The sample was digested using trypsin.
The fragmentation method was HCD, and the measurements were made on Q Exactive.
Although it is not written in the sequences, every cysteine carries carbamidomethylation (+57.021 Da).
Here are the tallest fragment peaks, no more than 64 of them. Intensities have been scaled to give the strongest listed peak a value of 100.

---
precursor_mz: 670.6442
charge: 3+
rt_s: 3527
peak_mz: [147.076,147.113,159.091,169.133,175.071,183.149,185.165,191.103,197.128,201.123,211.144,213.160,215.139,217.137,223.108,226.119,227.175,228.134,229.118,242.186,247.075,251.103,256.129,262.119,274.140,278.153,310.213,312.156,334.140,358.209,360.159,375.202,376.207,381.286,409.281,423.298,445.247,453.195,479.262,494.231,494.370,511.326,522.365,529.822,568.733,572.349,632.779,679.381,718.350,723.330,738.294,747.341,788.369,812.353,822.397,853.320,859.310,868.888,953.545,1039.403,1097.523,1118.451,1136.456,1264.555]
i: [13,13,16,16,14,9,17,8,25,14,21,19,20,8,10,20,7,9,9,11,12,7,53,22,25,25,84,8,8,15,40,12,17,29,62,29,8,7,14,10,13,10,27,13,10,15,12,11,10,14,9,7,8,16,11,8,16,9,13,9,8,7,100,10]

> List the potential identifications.
SSVLMDIKPWDDETDMK
ID confidence: 99%

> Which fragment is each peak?
147.076 a2; 147.113 y1; 159.091 immonium W; 175.071 b2; 256.129 b3-H2O; 274.140 b3; 278.153 y2; 360.159 internal-LMD; 494.231 y4; 568.733 y9++; 632.779 y10++; 738.294 y6; 812.353 y13++; 853.320 y7; 868.888 y14++; 1039.403 y8; 1118.451 y9-H2O; 1136.456 y9; 1264.555 y10

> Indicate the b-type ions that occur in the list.
b2 and b3.

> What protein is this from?
Elongation factor 1-delta 2 (At2g18110, Q9SI20, Arabidopsis thaliana), residues 143 to 159; the same sequence is also encoded elsewhere (other genes: 3).